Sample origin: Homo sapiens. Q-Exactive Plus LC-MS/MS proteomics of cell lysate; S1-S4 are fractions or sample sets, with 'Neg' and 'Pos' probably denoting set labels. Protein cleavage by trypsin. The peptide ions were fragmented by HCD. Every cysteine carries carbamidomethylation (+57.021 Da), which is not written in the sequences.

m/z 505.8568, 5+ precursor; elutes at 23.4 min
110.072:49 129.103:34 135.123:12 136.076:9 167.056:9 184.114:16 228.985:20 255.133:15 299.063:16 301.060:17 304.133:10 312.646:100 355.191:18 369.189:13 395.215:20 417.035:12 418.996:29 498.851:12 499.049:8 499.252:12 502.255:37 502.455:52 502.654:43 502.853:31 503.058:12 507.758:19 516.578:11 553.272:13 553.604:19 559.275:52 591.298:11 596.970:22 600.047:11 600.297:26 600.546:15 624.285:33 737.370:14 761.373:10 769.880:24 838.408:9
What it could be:
1. RTHNDIIHNENMRQGRDKYK [high, 90%]
Mods: none; Molecular formula: C104H169N39O33S; Theoretical neutral mass: 2524.2466 Da; Error: +0.4 ppm; Explained intensity: 66%; Taxon: Homo sapiens
Fragment annotation: H immonium = 110.072; y1-H2O = 129.103; Y immonium = 136.076; b4++ = 255.133; b5-NH3++ = 304.133; b5++ = 312.646; b6++ = 369.189; b3 = 395.215; prec-H2O^5 = 502.255; prec-NH3^5 = 502.455; prec-NH3^5 M+1 = 502.654; prec-NH3^5 M+2 = 502.853; prec-NH3^5 M+3 = 503.058; y13+++ = 559.275; y14+++ = 596.970; b5 = 624.285; b6 = 737.370; y12-NH3++ = 761.373; y12++ = 769.880; y13++ = 838.408